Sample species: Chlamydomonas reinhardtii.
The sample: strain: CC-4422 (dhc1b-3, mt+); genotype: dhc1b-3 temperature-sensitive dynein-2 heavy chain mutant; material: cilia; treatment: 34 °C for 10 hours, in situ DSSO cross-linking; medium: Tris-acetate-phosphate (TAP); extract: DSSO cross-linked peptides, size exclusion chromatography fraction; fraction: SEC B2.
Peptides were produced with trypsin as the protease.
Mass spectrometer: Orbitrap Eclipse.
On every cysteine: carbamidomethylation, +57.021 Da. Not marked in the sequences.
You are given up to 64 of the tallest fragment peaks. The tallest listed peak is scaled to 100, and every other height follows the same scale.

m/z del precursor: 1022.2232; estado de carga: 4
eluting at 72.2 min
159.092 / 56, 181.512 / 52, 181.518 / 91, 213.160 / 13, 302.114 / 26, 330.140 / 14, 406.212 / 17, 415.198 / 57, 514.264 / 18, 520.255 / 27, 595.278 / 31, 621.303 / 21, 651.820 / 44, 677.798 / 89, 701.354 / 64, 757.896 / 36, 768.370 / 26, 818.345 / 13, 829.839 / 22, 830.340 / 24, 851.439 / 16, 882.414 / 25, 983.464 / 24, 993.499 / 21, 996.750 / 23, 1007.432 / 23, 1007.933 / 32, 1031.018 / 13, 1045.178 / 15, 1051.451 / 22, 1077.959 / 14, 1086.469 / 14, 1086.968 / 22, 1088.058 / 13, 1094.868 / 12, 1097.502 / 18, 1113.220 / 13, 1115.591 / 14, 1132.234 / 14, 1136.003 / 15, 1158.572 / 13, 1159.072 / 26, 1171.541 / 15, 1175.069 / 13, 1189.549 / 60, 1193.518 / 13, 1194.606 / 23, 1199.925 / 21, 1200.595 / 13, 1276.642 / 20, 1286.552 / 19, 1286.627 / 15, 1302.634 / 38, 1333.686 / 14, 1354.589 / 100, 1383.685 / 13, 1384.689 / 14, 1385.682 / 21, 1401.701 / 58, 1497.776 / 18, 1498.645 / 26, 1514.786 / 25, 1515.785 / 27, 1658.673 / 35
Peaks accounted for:
m/z 406.212: y3
m/z 520.255: y4
m/z 621.303: y5
m/z 768.370: y6
m/z 882.414: y7
m/z 983.464: y8
m/z 1097.502: y9
m/z 1354.589: y11
m/z 677.798: y11^2+
m/z 1498.645: y13
m/z 1658.673: y14
m/z 829.839: y14^2+
m/z 1007.432: y18^2+
m/z 1086.469: y20^2+
m/z 1136.003: y21^2+
m/z 1193.518: y22^2+
m/z 1286.552: y23^2+
m/z 1189.549: b12
m/z 1302.634: b13
m/z 1401.701: b14
m/z 1514.786: b15
m/z 1077.959: y20-NH3^2+
m/z 1171.541: b12-H2O
m/z 1383.685: b14-H2O
m/z 213.160: int LV
m/z 302.114: int WD
m/z 330.140: int NTN
m/z 415.198: int LWD
m/z 514.264: int VLWD
m/z 159.092: W immonium
m/z 830.340: y14^2+ 13C
m/z 1007.933: y18^2+ 13C
m/z 1086.968: y20^2+ 13C
m/z 1384.689: b14-H2O 13C
m/z 1385.682: b14-H2O 13C2
m/z 1515.785: b15 13C
Shortlist:
1) FLASLGGQDDNALVLWDVASGNAICGSPCNTNFTNCVK - 90%
Modifications: only the fixed ones
Chemical formula: C174H269N49O59S3
Error: -2.0 ppm
Neutral mass: 4084.864 Da